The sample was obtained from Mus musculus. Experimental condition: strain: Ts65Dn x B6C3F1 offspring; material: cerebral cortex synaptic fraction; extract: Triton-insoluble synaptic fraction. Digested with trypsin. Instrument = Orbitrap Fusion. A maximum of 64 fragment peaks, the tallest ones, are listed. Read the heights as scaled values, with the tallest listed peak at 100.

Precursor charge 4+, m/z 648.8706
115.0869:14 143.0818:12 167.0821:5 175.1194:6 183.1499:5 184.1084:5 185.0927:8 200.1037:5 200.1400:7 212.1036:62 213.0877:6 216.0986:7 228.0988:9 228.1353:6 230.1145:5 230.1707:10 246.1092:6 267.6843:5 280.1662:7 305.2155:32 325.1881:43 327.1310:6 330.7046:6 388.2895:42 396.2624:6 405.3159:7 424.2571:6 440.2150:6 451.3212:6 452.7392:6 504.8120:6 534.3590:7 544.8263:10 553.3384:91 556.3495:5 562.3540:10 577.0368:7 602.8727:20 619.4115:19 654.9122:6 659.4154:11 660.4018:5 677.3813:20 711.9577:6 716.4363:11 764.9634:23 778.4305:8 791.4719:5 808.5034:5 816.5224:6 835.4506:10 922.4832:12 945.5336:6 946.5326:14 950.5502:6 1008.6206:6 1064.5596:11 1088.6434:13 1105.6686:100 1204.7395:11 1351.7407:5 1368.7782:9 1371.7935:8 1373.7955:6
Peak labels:
| m/z | ion |
|---|---|
| 175.1194 | y1 +R |
| 808.5034 | y4 +SNK(tmtpro) |
| 1008.6206 | y6 +SI |
| 504.8120 | y6++ |
| 1105.6686 | y7 +P |
| 553.3384 | y7++ |
| 1204.7395 | y8 +V |
| 602.8727 | y8++ |
| 659.4154 | y9++ +L |
| 716.4363 | y10++ +N |
| 764.9634 | y11++ +P |
| 143.0818 | b2 +AA |
| 230.1145 | b3 +S |
| 1064.5596 | b8 |
| 791.4719 | y4-NH3 |
| 1088.6434 | y7-NH3 |
| 544.8263 | y7-NH3++ |
| 212.1036 | b3-H2O |
| 115.0869 | a2 |
| 167.0821 | int. PS-H2O |
| 185.0927 | int. PS |
| 200.1400 | int. NL-CO |
| 213.0877 | int. DP |
| 216.0986 | int. ASG |
| 228.0988 | int. SGT-H2O |
| 228.1353 | int. NL |
| 246.1092 | int. SGT |
| 325.1881 | int. PNL |
| 327.1310 | int. DPN |
| 424.2571 | int. PNLV |
| 440.2150 | int. DPNL |
| 534.3590 | int. TK(tmtpro) |
| 562.3540 | int. K(tmtpro)E |
| 677.3813 | int. K(tmtpro)ED |
| 778.4305 | int. TK(tmtpro)ED |
| 305.2155 | tag ion |
Top candidate: AASGTK(tmtpro)EDPNLVPSISNK(tmtpro)R
Est. probability: 99%
Modified residues: a TMTpro tag on K6 and a TMTpro tag on K18; Mass error: +0.2 ppm; Intensity explained: 72%; Bond coverage: 10 of 18; Neutral mass: 2591.453 Da; Residues the ladder does not order: G4-D8, S14-I15, S16-K18